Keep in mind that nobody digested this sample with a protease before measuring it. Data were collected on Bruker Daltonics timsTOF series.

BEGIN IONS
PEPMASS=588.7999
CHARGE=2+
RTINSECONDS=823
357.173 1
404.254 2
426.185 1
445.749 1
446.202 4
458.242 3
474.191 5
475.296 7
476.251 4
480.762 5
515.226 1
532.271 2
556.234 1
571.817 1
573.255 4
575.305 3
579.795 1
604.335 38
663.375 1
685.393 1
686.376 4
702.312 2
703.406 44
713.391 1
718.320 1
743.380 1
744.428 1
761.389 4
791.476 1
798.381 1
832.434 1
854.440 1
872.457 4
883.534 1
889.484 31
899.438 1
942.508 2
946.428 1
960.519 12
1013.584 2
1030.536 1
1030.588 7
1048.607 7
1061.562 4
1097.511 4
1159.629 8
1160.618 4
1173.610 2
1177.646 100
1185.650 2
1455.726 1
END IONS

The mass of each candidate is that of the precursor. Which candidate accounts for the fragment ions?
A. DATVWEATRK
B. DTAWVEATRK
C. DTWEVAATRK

The answer is B, DTAWVEATRK. The counts of b and y ions that match are 8 for A, 11 for B and 7 for C.

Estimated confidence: 99%
Identified fragments:
404.25,y3
475.30,y4
604.34,y5
703.41,y6
889.48,y7
960.52,y8
480.76,y8++
1061.56,y9
474.19,b4
573.26,b5
702.31,b6
685.39,y6-H2O
686.38,y6-NH3
872.46,y7-NH3
942.51,y8-H2O
446.20,a4
579.80,prec-H2O++
458.24,int TAWV